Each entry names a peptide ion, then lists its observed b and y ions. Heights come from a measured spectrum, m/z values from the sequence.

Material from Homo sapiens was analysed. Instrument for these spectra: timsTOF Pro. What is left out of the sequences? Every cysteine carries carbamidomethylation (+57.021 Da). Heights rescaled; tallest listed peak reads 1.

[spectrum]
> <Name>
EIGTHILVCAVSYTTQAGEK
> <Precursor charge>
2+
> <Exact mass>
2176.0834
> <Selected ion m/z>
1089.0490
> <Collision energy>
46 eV
peak_mz	relative abundance	annotation
538.262	0.497	b5
633.320	0.537	y6
651.346	0.543	b6
734.368	0.364	y7
764.430	0.569	b7
863.499	0.457	b8
984.463	0.503	y9
1023.529	0.146	b9
1083.532	0.331	y10
1094.566	1.000	b10
1314.599	0.377	y12
1413.668	0.225	y13

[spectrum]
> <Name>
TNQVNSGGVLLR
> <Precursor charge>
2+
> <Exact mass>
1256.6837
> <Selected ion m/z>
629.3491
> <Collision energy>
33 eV
peak_mz	relative abundance	annotation
216.098	0.155	b2
288.203	0.124	y2
344.156	0.326	b3
401.287	0.164	y3
443.225	0.424	b4
500.355	0.141	y4
557.268	0.115	b5
557.377	0.182	y5
614.398	0.460	y6
644.300	0.098	b6
701.430	0.580	y7
758.343	0.034	b8
815.473	1.000	y8
857.411	0.122	b9
914.542	0.364	y9
970.495	0.102	b10
1042.600	0.198	y10

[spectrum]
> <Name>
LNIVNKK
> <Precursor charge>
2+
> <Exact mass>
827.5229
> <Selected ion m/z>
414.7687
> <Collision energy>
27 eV
peak_mz	relative abundance	annotation
228.134	0.989	b2
341.218	0.977	b3
389.251	0.932	y3
488.319	1.000	y4
601.403	0.886	y5
715.446	0.989	y6

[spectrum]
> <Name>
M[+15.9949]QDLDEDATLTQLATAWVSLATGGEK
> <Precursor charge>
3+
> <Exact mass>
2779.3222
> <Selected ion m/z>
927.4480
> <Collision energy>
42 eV
peak_mz	relative abundance	annotation
276.101	0.703	b2
491.246	0.445	y5
562.283	0.336	y6
619.239	0.617	b5
675.367	0.594	y7
748.282	0.547	b6
762.399	0.445	y8
861.468	0.305	y9
863.309	0.531	b7
934.346	0.555	b8
1035.394	0.523	b9
1047.547	0.672	y10
1118.584	0.273	y11
1148.478	1.000	b10
1219.632	0.258	y12
1290.669	0.445	y13

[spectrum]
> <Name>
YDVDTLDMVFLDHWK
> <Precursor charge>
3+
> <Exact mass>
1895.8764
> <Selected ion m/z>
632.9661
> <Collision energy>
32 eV
peak_mz	relative abundance	annotation
279.098	0.806	b2
470.251	0.903	y3
493.193	0.845	b4
585.278	0.563	y4
595.787	0.971	y9²⁺
698.362	1.000	y5
822.352	0.913	b7
845.430	0.534	y6
944.499	0.398	y7
1052.460	0.456	b9
1075.539	0.524	y8
1190.566	0.738	y9

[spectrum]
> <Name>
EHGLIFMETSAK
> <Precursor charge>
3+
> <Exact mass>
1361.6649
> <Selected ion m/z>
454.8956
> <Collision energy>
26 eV
peak_mz	relative abundance	annotation
218.150	0.800	y2
267.109	0.822	b2
305.182	0.524	y3
324.130	1.000	b3
406.230	0.487	y4
407.194	0.600	y7²⁺
437.214	0.859	b4
535.272	0.935	y5
550.298	0.265	b5
666.313	0.897	y6
697.367	0.530	b6
813.381	0.454	y7
828.407	0.573	b7

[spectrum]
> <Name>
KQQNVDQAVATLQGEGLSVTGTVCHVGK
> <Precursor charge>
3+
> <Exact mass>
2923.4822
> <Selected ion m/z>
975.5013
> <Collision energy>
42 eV
peak_mz	relative abundance	annotation
499.262	0.573	b4
598.331	0.385	b5
713.358	0.564	b6
800.408	0.504	y7
857.430	0.667	y8
871.449	0.812	y17²⁺
934.479	1.000	b18²⁺
958.477	0.846	y9
984.013	0.539	b19²⁺
1011.522	0.590	b9
1144.578	0.641	y11
1164.087	0.573	y23²⁺
1500.748	0.513	y15

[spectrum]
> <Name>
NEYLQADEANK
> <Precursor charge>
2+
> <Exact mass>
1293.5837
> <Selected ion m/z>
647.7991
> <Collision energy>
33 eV
peak_mz	relative abundance	annotation
407.156	0.486	b3
461.235	0.358	y4
576.262	0.289	y5
647.299	0.480	y6
648.299	0.595	b5
775.358	1.000	y7
888.442	0.503	y8
1034.443	0.272	b9
1051.505	0.202	y9

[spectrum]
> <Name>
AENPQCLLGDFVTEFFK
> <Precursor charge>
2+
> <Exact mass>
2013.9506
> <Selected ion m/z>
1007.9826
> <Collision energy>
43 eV
peak_mz	relative abundance	annotation
294.181	1.000	y2
315.130	0.389	b3
441.250	0.786	y3
570.292	0.382	y4
671.340	0.359	y5
700.272	0.290	b6
770.408	0.992	y6
813.356	0.481	b7
926.440	0.435	b8
983.461	0.435	b9
1032.504	0.450	y8
1089.525	0.405	y9
1344.625	0.954	b12

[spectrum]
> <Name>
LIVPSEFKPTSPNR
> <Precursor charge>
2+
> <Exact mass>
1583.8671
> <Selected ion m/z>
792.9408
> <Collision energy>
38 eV
peak_mz	relative abundance	annotation
227.175	0.555	b2
386.215	0.922	y3
574.294	0.633	y5
671.347	1.000	y6
786.440	0.539	b7
799.442	0.398	y7
1162.585	0.070	y10
1259.638	0.734	y11
1358.706	0.602	y12

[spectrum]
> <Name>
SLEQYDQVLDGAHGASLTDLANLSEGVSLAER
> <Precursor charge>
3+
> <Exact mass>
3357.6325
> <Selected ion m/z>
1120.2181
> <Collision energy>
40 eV
peak_mz	relative abundance	annotation
201.123	0.762	b2
304.162	0.073	y2
330.166	0.470	b3
375.199	0.596	y3
458.225	0.729	b4
488.283	0.629	y4
575.315	0.119	y5
621.288	0.430	b5
679.867	0.675	y13²⁺
731.405	0.556	y7
736.315	0.457	b6
737.381	0.576	y14²⁺
787.905	0.868	y15²⁺
836.384	0.404	b16²⁺
860.447	0.377	y8
864.373	0.510	b7
892.926	1.000	b17²⁺
943.450	0.682	b18²⁺
947.479	0.417	y9
963.442	0.152	b8
1020.521	0.834	y20²⁺
1057.505	0.550	b20²⁺
1076.526	0.682	b9
1084.551	0.768	y22²⁺
1093.024	0.609	b21²⁺
1150.046	0.523	b22²⁺
1174.606	0.523	y11
1191.553	0.285	b10
1206.588	0.318	b23²⁺
1245.643	0.437	y12
1369.683	0.530	y27²⁺
1436.186	0.232	b28²⁺
1451.215	0.537	y28²⁺
1456.670	0.371	b13
1528.246	0.417	b30²⁺